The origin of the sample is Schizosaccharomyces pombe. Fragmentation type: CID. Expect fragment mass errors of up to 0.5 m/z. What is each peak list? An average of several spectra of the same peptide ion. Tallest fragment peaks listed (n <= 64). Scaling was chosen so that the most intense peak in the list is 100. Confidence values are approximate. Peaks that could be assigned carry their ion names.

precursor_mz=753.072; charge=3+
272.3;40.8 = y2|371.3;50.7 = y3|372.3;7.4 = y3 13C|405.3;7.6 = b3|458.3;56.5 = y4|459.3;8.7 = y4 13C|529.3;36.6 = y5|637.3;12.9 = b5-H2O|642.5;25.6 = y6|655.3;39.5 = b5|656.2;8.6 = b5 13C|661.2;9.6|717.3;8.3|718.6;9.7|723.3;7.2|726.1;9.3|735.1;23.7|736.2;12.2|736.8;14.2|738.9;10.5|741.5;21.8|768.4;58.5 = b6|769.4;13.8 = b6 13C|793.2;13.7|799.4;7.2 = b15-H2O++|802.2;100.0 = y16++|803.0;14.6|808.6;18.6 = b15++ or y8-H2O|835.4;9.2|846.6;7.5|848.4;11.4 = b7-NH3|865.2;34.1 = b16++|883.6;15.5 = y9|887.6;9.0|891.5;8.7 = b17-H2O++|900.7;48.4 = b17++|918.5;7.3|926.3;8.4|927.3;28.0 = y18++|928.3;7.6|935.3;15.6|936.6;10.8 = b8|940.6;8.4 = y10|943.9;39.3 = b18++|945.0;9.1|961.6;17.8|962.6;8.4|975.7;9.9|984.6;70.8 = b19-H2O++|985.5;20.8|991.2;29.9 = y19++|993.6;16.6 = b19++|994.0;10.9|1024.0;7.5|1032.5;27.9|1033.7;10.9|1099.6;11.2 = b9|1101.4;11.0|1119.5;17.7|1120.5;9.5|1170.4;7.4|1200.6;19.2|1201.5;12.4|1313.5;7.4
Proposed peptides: {"IYQSYIPAYAFGGALIASVPR": "99%"}
Mods: none; Chemical formula: C108H161N25O28; Calculated monoisotopic mass: 2256.1943 Da; Protein: Altered inheritance of mitochondria protein 19 homolog (aim19, Q9UUF4); Location: 14-34; Taxon: Schizosaccharomyces pombe; Stretches of unproven order: I1-Y2, S4-Y5, P7-A8, A10-F11, G13-L15, P20-R21